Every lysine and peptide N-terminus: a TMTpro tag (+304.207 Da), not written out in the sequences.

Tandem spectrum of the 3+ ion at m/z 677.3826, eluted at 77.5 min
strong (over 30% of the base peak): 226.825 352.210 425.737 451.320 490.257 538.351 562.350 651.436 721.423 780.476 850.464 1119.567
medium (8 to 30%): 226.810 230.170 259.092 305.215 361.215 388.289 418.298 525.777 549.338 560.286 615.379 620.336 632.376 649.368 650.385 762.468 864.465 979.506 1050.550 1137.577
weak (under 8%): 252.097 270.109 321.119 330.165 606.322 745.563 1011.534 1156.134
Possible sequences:
1. IMTAEEASIELSK, 99%
PTMs: only the fixed ones; Calculated mass: 2029.1262 Da; Mass error: -0.1 ppm; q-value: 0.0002; Taxon: Bdellovibrio bacteriovorus; Observed mass: 2029.126 Da; Order not shown by the fragments: none
Fragment annotation: EE internal at 259.092, whole tag at 305.215, SIE internal at 330.165, b_1 at 418.298, y_1 at 451.320, y_2 at 538.351, b_2 at 549.338, b_3-18 at 632.376, b_3 at 650.385, y_3 at 651.436, b_4 at 721.423, y_4-18 at 762.468, y_4 at 780.476, b_5 at 850.464, b_6 at 979.506, b_7 at 1050.550, b_8-18 at 1119.567, b_8 at 1137.577

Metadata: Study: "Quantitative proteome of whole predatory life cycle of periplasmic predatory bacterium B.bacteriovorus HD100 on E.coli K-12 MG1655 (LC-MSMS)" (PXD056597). The sample was obtained from Bdellovibrio bacteriovorus HD100. Experimental condition: strain: HD100 and K-12 MG1655; material: cell pellet; genotype: wild type; medium: Ca/HEPES buffer. Digested with trypsin. The measurements were made on Orbitrap Fusion Lumos.